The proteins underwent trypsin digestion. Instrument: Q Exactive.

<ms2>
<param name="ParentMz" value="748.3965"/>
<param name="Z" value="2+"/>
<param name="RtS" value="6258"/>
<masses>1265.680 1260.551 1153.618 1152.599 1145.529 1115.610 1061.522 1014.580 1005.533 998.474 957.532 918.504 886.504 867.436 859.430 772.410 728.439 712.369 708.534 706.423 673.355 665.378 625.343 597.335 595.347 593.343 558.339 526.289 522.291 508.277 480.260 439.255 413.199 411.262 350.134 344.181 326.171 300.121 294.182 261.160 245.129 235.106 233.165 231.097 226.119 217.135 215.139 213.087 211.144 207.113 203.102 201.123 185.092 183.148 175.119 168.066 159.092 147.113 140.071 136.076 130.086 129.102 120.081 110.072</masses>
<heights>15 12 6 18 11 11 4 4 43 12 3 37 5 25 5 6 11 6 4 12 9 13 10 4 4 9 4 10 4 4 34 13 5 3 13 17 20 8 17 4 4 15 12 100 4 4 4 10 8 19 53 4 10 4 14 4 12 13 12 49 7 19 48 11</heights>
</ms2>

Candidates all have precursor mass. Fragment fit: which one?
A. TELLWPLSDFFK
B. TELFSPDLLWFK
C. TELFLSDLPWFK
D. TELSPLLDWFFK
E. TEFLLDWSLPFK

B. The b and y ion matches total 6 for A, 11 for B, 8 for C, 6 for D and 5 for E.

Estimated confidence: firm, 99%
Ion assignments: 231.097 (b2) | 203.102 (a2) | 120.081 (imm F) | 1005.533 (y8) | 918.504 (y7) | 480.260 (y3) | 326.171 (b3-H2O) | 129.102 (y1-H2O) | 207.113 (internal FS-CO) | 1152.599 (y9) | 294.182 (y2) | 344.181 (b3) | 235.106 (internal FS) | 1265.680 (y10) | 147.113 (y1) | 439.255 (internal PDLL) | 233.165 (internal LF-CO) | 159.092 (imm W) | 706.423 (y5) | 185.092 (internal SP) | 213.087 (b2-H2O) | 593.343 (y4) | 300.121 (internal SPD) | 130.086 (y1-NH3) | 413.199 (internal SPDL) | 261.160 (internal LF)